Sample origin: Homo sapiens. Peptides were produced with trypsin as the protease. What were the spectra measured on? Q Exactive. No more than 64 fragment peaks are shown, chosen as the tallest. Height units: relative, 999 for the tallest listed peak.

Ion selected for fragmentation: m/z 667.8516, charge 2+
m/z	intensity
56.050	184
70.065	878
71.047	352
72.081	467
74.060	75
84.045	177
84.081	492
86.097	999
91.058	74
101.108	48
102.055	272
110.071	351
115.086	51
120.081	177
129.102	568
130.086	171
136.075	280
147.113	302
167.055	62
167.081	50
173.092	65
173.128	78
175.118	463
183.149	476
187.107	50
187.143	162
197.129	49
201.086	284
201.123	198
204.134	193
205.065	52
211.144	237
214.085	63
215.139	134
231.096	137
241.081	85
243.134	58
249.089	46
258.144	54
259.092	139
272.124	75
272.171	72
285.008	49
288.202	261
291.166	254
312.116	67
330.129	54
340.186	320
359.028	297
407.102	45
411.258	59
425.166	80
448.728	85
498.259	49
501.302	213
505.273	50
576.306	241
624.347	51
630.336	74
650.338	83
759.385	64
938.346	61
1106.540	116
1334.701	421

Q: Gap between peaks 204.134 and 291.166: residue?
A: The distance between the peaks is 87.032, which fits the residue mass of serine (S), 87.032.

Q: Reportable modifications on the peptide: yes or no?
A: No, none to report.

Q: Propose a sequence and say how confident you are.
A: PLEVHEEPLSGK 0.99

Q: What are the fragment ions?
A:
147.113,y1
204.134,y2
291.166,y3
501.302,y5
759.385,y7
448.728,y8++
498.259,y9++
211.144,b2
340.186,b3
129.102,y1-H2O
130.086,y1-NH3
187.107,y2-NH3
1106.540,y10-H2O
183.149,a2
173.128,internal LS-CO
201.123,internal LS
215.139,internal LE-CO
231.096,internal EE-CO
241.081,internal EE-H2O
243.134,internal LE
258.144,internal LSG
259.092,internal EE
70.065,Imm-P
72.081,Imm-V
84.045,Imm-E-H2O
84.081,Imm-K-NH3
86.097,Imm-L/I
101.108,Imm-K
102.055,Imm-E
110.071,Imm-H

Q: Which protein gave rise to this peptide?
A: Raftlin (RFTN1, Q14699), residues 265 to 276.

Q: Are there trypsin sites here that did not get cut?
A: Missed cleavages: none.

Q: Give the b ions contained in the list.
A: b2 and b3.